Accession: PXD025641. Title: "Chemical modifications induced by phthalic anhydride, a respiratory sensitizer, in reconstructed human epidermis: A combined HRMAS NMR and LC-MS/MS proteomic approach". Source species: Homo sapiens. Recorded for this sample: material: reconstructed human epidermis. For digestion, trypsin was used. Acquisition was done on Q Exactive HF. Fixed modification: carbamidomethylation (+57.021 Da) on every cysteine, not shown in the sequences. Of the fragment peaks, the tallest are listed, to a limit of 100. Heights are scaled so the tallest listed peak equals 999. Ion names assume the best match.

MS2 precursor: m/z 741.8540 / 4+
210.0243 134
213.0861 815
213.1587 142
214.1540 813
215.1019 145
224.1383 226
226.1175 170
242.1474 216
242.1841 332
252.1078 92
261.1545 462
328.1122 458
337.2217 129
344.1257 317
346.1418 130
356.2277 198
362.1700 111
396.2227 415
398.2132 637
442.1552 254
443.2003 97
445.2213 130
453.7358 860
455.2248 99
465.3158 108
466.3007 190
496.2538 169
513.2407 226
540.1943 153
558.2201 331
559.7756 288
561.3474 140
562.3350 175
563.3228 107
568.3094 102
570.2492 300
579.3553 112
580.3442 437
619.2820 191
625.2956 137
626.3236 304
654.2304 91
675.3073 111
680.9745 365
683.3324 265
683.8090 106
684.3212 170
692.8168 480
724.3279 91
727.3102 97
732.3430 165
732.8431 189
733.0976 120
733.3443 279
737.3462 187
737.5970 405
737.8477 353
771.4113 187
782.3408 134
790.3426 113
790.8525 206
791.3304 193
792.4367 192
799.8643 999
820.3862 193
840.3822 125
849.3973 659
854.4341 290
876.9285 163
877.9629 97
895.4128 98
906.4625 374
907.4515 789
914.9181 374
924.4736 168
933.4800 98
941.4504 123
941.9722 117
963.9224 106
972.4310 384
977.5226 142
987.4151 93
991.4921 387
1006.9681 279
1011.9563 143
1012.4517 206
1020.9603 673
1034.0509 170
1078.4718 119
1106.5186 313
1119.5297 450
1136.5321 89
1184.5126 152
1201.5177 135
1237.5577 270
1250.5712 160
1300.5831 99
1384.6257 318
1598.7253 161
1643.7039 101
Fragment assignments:
261.1545	y2
398.2132	y3
513.2407	y4
626.3236	y5
854.4341	y7
991.4921	y8
496.2538	y8++
1106.5186	y9
1237.5577	y10
619.2820	y10++
1384.6257	y11
692.8168	y11++
1598.7253	y13
799.8643	y13++
849.3973	y14++
914.9181	y15++
972.4310	y16++
1020.9603	y17++
680.9745	y17+++
1078.4718	y18++
1184.5126	y20++
242.1474	b2
924.4736	b8
724.3279	y6-NH3
362.1700	y6-H2O++
683.8090	y11-H2O++
733.3443	y12-H2O++
790.8525	y13-H2O++
963.9224	y16-NH3++
1011.9563	y17-H2O++
1012.4517	y17-NH3++
224.1383	b2-H2O
337.2217	b3-H2O
465.3158	b4-H2O
466.3007	b4-NH3
579.3553	b5-H2O
580.3442	b5-NH3
396.2227	b7-H2O++
906.4625	b8-H2O
907.4515	b8-NH3
453.7358	b8-H2O++
1119.5297	b10-NH3
559.7756	b10-H2O++
1250.5712	b11-NH3
625.2956	b11-H2O++
732.3430	b13-H2O++
214.1540	a2
737.3462	precursor-H2O++++
737.5970	precursor-NH3++++
213.0861	int. PD
215.1019	int. VD
242.1841	int. LK
252.1078	int. HN
328.1122	int. PDD
344.1257	int. PDM
346.1418	int. DMV
356.2277	int. LKN
442.1552	int. NPDD
455.2248	int. KNPD
540.1943	int. PDDPD
558.2201	int. PDMVD
732.8431	b13-H2O++ M+1
737.8477	precursor-NH3++++ M+1
Rank 1: QILKNPDDPDMVDVFMDHLDIDHNK
Assignment confidence: 99%
Molecular formula: C128H198N34O43S2
Precursor mass error: +2.5 ppm
Matched intensity: 79%
Backbone bonds with an ion: 17 of 24
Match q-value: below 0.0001
Protein match: Filaggrin (FLG, P20930)
Position in protein: 43-67
Species: Homo sapiens
Measured neutral mass: 2963.387 Da